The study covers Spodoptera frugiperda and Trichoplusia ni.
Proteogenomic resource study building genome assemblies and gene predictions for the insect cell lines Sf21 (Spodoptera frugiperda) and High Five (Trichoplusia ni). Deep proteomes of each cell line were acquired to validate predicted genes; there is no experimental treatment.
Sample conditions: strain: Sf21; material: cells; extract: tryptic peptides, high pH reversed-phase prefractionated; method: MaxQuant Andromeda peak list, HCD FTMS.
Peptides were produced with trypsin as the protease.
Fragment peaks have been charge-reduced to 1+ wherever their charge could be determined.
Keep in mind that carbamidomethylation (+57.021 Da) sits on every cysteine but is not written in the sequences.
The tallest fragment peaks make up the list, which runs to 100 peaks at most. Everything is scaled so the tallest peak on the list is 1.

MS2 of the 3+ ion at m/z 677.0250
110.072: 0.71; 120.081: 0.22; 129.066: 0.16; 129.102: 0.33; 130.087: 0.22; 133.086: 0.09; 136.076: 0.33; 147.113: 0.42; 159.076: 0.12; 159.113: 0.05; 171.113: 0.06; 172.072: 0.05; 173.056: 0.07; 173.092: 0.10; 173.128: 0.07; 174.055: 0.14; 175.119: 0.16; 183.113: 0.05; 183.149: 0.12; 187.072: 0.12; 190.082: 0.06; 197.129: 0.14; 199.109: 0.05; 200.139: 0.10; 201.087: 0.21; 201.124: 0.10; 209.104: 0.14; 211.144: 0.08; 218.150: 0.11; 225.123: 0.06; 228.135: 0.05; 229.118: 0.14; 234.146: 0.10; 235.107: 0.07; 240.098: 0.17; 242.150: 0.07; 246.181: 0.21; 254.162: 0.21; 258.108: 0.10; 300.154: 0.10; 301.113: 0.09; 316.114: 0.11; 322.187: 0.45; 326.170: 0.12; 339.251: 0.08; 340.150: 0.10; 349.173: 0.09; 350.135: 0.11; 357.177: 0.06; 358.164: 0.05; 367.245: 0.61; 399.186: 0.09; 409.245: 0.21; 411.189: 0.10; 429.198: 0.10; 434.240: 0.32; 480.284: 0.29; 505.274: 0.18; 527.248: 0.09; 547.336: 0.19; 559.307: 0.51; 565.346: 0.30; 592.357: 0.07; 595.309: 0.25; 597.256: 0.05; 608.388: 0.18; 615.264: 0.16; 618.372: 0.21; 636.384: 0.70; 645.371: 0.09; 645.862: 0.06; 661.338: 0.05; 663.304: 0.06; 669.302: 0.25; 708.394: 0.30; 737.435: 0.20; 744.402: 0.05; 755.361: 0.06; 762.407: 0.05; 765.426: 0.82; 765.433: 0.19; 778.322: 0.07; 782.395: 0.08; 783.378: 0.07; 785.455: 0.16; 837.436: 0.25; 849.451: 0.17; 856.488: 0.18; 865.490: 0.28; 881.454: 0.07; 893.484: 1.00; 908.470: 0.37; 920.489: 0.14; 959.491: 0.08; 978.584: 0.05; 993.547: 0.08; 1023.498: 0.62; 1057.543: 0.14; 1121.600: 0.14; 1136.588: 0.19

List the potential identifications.
RPIPTAEQLDAELDAYVK
Confidence: very strong, 99%
Not ruled out: n/a

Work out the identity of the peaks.
- y1, 147.11
- y2, 246.18
- y3, 409.25
- y4, 480.28
- y5, 595.31
- y6, 708.39
- y7, 837.44
- y8, 908.47
- y9, 1023.50
- y10, 1136.59
- b2, 254.16
- b3, 367.25
- b5, 565.35
- b6, 636.38
- b7, 765.43
- b8, 893.48
- b10, 1121.60
- b12++, 661.34
- y1-H2O, 129.10
- y1-NH3, 130.09
- b3-H2O++, 175.12
- b5-H2O, 547.34
- b6-H2O, 618.37
- a3, 339.25
- a6, 608.39
- a7, 737.44
- a8, 865.49
- int DA-CO, 159.08
- int PT-CO, 171.11
- int TA, 173.09
- int PI-CO, 183.15
- int DA, 187.07
- int PT, 199.11
- int AE, 201.09
- int LD-CO, 201.12
- int PI, 211.14
- int LD, 229.12
- int AY, 235.11
- int EQ-H2O, 240.10
- int QL, 242.15
- int EQ, 258.11
- int LDA, 300.15
- int DAE, 316.11
- int ELD-H2O, 340.15
- int DAY, 350.14
- int QLD, 357.18
- int ELD, 358.16
- int PTAE, 399.19
- int LDAE, 429.20
- int PTAEQ, 527.25
- imm Y, 136.08

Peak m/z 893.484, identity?
The signal at m/z 893.484 is annotated b8: the first 8 residues (RPIPTAEQ), charge 1+.

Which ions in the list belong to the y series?
y1, y2, y3, y4, y5, y6, y7, y8, y9 and y10.